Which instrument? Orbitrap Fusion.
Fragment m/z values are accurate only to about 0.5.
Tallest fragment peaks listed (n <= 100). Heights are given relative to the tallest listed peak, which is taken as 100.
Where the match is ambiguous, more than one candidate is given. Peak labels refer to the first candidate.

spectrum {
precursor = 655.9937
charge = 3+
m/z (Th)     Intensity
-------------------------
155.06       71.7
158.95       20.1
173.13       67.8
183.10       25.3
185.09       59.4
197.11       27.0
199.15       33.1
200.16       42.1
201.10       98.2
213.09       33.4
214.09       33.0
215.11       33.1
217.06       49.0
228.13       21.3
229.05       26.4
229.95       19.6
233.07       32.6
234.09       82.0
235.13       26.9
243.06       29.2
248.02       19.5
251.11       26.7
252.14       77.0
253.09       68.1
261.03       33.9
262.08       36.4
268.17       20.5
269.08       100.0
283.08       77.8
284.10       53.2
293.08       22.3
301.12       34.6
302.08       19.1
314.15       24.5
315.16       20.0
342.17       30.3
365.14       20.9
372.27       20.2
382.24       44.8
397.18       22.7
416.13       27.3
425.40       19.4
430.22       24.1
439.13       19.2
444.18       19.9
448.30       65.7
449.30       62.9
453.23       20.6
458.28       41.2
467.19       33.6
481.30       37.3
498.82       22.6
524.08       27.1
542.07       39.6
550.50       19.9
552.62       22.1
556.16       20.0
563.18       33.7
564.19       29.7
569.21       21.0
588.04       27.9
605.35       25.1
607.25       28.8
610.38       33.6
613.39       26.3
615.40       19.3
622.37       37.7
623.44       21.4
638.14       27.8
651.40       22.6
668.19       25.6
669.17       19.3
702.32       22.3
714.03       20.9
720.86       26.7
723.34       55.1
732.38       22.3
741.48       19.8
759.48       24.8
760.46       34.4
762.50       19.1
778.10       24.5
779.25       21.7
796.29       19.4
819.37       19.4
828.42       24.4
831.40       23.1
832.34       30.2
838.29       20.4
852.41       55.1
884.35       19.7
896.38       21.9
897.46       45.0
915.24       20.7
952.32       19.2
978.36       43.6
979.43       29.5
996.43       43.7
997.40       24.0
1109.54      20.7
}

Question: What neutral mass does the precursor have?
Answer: 1964.959 Da, found by subtracting 1.00728 from the m/z and multiplying the difference by 3.

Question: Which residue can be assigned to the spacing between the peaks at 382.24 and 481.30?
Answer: It works out to 99.06, which fits valine (V) (residue mass 99.07).

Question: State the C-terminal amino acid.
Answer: Residue: lysine (K).

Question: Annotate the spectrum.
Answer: 155.06 = y1 +K(+8.01), 269.08 = y2 +N, 382.24 = y3 +L, 481.30 = y4 +V, 610.38 = y5 +E, 723.34 = y6 +I, 852.41 = y7 +E, 702.32 = y11 2+, 828.42 = y13 2+ +HD, 448.30 = b3 +FYH, 563.18 = b4 +D, 978.36 = b7 +WND, 622.37 = b9 2+ +K(+8.01)E, 251.11 = y2-H2O, 293.08 = b2-H2O, 613.39 = b9-H2O 2+, 283.08 = a2, 552.62 = y9 2+ or y13 3+, 158.95 = imm(W), 979.43 = b7 13C

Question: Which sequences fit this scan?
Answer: FYHDWNDK(+8.01)EIEVLNK(+8.01), 0.99

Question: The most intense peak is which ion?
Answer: The ion at m/z 269.08 is y2, corresponding to the last 2 residues (NK), charge 1+.

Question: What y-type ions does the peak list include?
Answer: y1, y2, y3, y4, y5, y6, y7, y11 and y13.